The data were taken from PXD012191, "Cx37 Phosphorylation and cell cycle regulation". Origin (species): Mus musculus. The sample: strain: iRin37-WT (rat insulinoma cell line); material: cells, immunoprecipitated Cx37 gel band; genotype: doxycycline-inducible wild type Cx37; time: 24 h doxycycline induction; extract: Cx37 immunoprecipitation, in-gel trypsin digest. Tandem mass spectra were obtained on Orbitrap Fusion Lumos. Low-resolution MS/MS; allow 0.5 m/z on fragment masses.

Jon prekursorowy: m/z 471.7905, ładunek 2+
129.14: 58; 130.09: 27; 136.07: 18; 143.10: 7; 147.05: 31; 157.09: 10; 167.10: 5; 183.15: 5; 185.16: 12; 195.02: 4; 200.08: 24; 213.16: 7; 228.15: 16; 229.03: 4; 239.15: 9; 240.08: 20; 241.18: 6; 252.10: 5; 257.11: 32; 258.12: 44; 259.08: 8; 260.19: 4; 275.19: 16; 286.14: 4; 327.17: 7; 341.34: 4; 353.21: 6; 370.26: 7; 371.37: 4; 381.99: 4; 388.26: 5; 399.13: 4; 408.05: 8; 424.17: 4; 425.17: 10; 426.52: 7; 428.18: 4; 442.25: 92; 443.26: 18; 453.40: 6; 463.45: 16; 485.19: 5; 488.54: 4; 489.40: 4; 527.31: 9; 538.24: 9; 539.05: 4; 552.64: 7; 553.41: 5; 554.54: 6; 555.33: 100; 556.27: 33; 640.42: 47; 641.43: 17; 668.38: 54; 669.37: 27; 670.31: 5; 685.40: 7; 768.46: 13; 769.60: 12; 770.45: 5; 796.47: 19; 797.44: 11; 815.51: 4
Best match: QAGLQK[+42.0106]KK
P(correct): 0.85
Runners-up: RAVDLIQK, probability 0.10
Modified residues: acetylation on K6; Molecular formula: C41H75N13O12; Intensity explained: 35%; Bonds covered: 6 of 7; Residues whose order the peaks leave open: Q5-K6
Explained peaks (first sequence): y(1)-H2O = 129.14, y(1) = 147.05, b(2)-NH3 = 183.15, b(2) = 200.08, b(3)-H2O = 239.15, b(3)-NH3 = 240.08, b(3) = 257.11, y(2)-NH3 = 258.12, y(2) = 275.19, b(4)-NH3 = 353.21, b(4) = 370.26, y(7)^2+ = 408.05, y(3)-NH3 = 428.18, b(6) = 668.38, a(7) = 768.46, b(7) = 796.47